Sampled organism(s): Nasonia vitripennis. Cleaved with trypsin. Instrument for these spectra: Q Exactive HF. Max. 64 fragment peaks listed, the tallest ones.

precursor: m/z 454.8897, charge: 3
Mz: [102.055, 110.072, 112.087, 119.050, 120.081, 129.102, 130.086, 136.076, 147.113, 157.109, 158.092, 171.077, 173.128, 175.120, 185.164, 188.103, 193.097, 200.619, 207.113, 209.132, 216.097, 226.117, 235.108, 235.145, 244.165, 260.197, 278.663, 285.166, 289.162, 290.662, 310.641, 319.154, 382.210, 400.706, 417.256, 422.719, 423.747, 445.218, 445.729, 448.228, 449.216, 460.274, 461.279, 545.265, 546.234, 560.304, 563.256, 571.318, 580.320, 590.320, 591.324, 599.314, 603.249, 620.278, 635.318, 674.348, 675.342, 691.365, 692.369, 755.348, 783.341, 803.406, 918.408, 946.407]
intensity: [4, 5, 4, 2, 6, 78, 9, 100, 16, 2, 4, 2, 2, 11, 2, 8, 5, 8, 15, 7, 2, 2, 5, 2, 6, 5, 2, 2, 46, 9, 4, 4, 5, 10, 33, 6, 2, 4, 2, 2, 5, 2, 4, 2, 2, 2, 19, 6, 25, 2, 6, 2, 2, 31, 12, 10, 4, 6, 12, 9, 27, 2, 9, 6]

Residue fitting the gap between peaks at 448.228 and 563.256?
The two peaks differ by 115.028; this matches aspartate (D), residue mass 115.027.

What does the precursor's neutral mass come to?
The value is 1361.647 Da, the product of (m/z − 1.00728) and 3.

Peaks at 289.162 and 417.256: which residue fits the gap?
The difference is 128.094, which corresponds to lysine (K), residue mass 128.095.

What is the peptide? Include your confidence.
- RQYDGYYKGGR [0.99]

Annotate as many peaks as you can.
{"112.087": "imm R-NH3", "136.076": "imm Y", "157.109": "y1-H2O", "158.092": "y1-NH3", "175.120": "y1", "200.619": "y4-NH3++", "209.132": "y4++", "285.166": "b2", "289.162": "y3", "290.662": "y5++", "310.641": "b5++", "400.706": "y7++", "417.256": "y4", "448.228": "b3", "449.216": "precursor-NH3+++", "546.234": "b4-NH3", "563.256": "b4", "580.320": "y5", "603.249": "b5-NH3", "620.278": "b5", "755.348": "a6", "783.341": "b6", "918.408": "a7", "946.407": "b7"}

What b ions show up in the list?
b2, b3, b4, b5, b6 and b7.

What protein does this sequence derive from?
CSD domain-containing protein (A0A7M7QLH7), residues 210 to 220 (shared; other genes: 1).

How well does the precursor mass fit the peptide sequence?
Taking 454.8898 as the calculated m/z, the error equals -0.3 ppm.

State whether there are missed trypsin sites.
The sequence shows 2: after R1 and K8.